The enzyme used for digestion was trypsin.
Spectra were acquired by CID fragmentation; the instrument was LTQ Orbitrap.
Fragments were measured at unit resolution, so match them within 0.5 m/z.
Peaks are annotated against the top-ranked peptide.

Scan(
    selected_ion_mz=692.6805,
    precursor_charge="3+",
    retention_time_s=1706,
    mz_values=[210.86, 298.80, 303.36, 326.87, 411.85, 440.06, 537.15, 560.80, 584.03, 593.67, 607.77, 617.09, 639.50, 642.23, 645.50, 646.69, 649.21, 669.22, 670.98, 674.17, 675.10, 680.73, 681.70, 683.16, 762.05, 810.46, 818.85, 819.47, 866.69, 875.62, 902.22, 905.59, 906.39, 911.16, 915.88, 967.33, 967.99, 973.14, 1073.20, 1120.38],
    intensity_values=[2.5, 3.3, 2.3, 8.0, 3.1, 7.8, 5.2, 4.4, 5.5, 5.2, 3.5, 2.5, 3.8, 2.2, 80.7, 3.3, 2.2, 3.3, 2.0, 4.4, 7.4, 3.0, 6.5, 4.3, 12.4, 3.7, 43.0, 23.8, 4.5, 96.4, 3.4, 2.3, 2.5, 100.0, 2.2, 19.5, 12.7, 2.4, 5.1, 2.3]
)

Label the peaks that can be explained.
303.36 (y2) | 1120.38 (y9) | 560.80 (y9^2) | 762.05 (y12^2) | 818.85 (y13^2) | 875.62 (y14^2) | 911.16 (y15^2) | 967.33 (y16^2) | 645.50 (y16^3)

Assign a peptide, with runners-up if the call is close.
  AALALNC[+57.0215]EISTETHFDRK - very strong